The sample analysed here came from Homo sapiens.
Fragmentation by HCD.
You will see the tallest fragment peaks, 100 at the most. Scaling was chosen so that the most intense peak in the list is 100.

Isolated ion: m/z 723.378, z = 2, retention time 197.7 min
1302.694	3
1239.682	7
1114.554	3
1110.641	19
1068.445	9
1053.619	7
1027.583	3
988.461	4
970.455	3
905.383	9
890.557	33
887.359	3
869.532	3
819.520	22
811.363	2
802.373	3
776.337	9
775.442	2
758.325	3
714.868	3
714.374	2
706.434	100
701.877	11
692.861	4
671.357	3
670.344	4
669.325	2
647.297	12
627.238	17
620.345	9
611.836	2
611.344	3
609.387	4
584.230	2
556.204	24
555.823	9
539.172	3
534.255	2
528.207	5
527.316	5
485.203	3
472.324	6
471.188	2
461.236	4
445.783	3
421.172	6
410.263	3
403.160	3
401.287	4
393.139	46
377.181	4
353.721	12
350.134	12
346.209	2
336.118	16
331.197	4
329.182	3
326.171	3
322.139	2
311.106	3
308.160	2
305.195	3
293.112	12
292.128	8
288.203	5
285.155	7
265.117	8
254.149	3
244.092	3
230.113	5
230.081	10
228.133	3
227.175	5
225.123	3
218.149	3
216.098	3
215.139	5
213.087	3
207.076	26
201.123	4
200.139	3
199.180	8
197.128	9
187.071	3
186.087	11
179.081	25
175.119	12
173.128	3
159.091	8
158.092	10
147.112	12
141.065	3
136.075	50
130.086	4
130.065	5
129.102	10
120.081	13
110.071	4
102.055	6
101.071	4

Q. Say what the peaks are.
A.
| m/z | ion |
|---|---|
| 706.434 | y6+ |
| 136.075 | Imm-Y |
| 393.139 | b3+ |
| 890.557 | y8+ |
| 207.076 | b1+ |
| 179.081 | a1+ |
| 556.204 | b4+ |
| 819.520 | y7+ |
| 1110.641 | y10+ |
| 627.238 | b5+ |
| 336.118 | b2+ |
| 350.134 | internal EGY |
| 353.721 | y6++ |
| 175.119 | y1+ |
| 158.092 | y1-NH3+ |
| 555.823 | y10++ |
| 620.345 | y11++ |
| 199.180 | internal IL-CO |
| 292.128 | internal GYA |
| 1053.619 | y9+ |
| 1239.682 | y11+ |
| 102.055 | Imm-E |
| 472.324 | y4+ |
| 421.172 | internal EGYA |
| 288.203 | y2+ |
| 227.175 | internal IL |
| 528.207 | a4+ |
| 527.316 | y9++ |
| 609.387 | y5+ |
| 401.287 | y3+ |
| 110.071 | Imm-H |
| 410.263 | y7++ |
| 187.071 | internal EG |
| 445.783 | y8++ |
| 611.344 | y11-H2O++ |
| 714.868 | parent-NH3++ |
| 611.836 | y11-NH3++ |
| 714.374 | parent-H2O++ |

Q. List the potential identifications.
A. (carb)-YEGYALPHAILR
ID confidence: 99%

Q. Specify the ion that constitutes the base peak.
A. m/z: 706.434 | Ion: y6+ | Description: the last 6 residues (PHAILR), charge 1+

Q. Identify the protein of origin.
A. Actin, cytoplasmic 2 (ACTG1, P63261), residues 166 to 177 (not unique: other genes encoding it, 2).

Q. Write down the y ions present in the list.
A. y1, y2, y3, y4, y5, y6, y7, y8, y9, y10 and y11.